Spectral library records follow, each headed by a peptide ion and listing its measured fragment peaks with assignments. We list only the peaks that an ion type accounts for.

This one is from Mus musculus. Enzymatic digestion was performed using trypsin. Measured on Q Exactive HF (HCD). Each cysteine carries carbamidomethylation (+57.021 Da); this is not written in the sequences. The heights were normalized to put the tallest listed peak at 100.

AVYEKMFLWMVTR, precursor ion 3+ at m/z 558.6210
120.080  38 imm. F; 136.075  47 imm. Y; 143.117  100 a2; 159.091  53 imm. W; 171.112  22 b2
173.128  15 int. VT-CO; 175.118  30 y1; 183.112  12 int. VT-H2O; 201.122  24 int. VT; 259.138  7 y2-NH3
265.117  10 int. YE-CO; 276.165  11 y2; 293.111  9 int. YE; 338.167  8 y5-NH3++; 375.233  31 y3
421.207  5 int. YEK; 506.273  55 y4; 552.245  8 int. YEKM; 606.324  11 y9++; 692.352  56 y5
722.357  11 b6; 805.437  17 y6; 869.418  7 b7; 952.504  33 y7; 1083.544  30 y8
1211.639  8 y9
Chance of being right: 0.99